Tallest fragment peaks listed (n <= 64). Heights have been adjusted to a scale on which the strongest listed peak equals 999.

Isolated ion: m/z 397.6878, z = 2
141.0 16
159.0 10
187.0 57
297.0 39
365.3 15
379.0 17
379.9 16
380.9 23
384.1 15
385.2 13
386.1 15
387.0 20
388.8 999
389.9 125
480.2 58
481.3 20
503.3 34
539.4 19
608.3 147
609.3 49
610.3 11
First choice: ADGADFAK
Assignment confidence: probable, 90%
Could also be: none
Modified residues: none
Calculated monoisotopic mass: 793.3606 Da
Error: +0.5 ppm
Intensity explained: 80%
Bond coverage: 2 of 7
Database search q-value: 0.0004
From protein: Foldase protein PrsA (prsA, Q8E602)
Residues: 171-178
Species: Streptococcus agalactiae
Peak annotations:
y4	480.2
y6	608.3
b2	187.0
b4-H2O	297.0
precursor-H2O^2+	388.8
y4 isotope	481.3
y6 isotope	609.3

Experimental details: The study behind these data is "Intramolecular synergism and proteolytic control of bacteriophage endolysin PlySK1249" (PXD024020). The study's record names Streptococcus agalactiae FSL S3-026 and Streptococcus dysgalactiae subsp. equisimilis SK1249. Peptidoglycan digests were filtered (5 kDa) and C18-desalted; gel bands and FASP-digested fractions were trypsin-digested. Nano-LC C18 reversed phase, data-dependent HCD on Q Exactive Plus or Orbitrap Fusion. Peptides were generated by digestion with trypsin. Fragment masses are of low resolution, good to about 0.5 m/z.